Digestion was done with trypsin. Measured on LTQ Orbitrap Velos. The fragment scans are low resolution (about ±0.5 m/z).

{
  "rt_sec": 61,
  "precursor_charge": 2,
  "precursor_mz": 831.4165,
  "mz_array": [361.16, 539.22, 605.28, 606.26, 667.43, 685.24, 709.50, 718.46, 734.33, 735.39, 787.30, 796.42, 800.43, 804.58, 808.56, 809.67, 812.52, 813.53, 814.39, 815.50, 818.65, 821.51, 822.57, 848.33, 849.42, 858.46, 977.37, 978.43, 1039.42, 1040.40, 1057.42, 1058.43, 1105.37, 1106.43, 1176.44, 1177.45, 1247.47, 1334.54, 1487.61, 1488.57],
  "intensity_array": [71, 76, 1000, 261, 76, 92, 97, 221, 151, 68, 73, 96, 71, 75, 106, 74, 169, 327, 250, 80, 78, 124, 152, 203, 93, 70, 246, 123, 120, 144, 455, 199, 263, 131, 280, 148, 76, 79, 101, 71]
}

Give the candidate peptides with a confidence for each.
LLTSAAQENEPFWR 99%

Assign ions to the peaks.
361.16 y2 +WR
605.28 y4 +PF
734.33 y5 +E
848.33 y6 +N
977.37 y7 +E
1105.37 y8 +Q
1176.44 y9 +A
1247.47 y10 +A
1334.54 y11 +S
718.46 y12++ +T
685.24 b7
814.39 b8 +E
1057.42 b10 +NE
1487.61 b13 +PFW
709.50 y12-H2O++
539.22 b6-H2O
667.43 b7-H2O
796.42 b8-H2O
1039.42 b10-H2O
1040.40 b10-NH3
822.57 precursor-H2O++
606.26 y4 M+1
735.39 y5 M+1
815.50 b8 M+1
849.42 y6 M+1
978.43 y7 M+1
1058.43 b10 M+1
1106.43 y8 M+1
1177.45 y9 M+1
1488.57 b13 M+1